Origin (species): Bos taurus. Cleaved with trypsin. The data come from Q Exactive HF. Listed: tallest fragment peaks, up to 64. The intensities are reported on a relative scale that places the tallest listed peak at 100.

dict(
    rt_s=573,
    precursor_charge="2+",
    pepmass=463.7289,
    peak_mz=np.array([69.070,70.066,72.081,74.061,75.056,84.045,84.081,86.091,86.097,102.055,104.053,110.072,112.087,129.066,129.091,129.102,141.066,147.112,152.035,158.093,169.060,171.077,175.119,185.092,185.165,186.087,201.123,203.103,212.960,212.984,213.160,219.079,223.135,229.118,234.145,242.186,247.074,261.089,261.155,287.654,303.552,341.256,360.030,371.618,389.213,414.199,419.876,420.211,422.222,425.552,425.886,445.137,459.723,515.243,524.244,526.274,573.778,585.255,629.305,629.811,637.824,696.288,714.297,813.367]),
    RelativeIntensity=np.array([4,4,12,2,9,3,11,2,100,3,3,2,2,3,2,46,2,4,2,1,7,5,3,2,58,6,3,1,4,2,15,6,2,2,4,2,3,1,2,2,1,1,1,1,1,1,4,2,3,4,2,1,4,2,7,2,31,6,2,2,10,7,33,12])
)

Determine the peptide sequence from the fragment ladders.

For the precursor at m/z 463.7289 in charge state 2+, the neutral mass is 925.443 Da.

y series (read from the C-terminus; start 19.018, water plus a proton):
y1 147.112: +128.094 = K
y2 234.145: +87.033 = S
y4 422.222: +188.077 = a gap consistent with G + M, or S + T
y5 585.255: +163.033 = M(+31.99)
y6 714.297: +129.042 = E
y7 813.367: +99.070 = V
From: last y ion; to: whole peptide (MH+); difference: 113.08 = L/I

Putting the steps together: LVEM[+31.9898]<gap 188.077>SK. This is not a full sequence. Mass does not tell L from I, so L stands for either.

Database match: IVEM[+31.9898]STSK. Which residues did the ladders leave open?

ST weighs 188.080, for the gap of 188.077.
The peptide's calculated mass is 925.443 Da.

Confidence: 0.90
Fragment annotation: y1 +K 147.112 | y2 +S 234.145 | y4 +ST 422.222 | y5 +M[+31.9898] 585.255 | y6 +E 714.297 | y7 +V 813.367 | b2 +IV 213.160 | y1-H2O 129.102 | y4-NH3++ 203.103 | y6-H2O 696.288 | a2 185.165 | internal-VE-CO 201.123 | internal-VE 229.118 | immonium V 72.081 | immonium T 74.061 | immonium E-H2O 84.045 | immonium K-NH3 84.081 | immonium L/I 86.097 | immonium E 102.055 | immonium M 104.053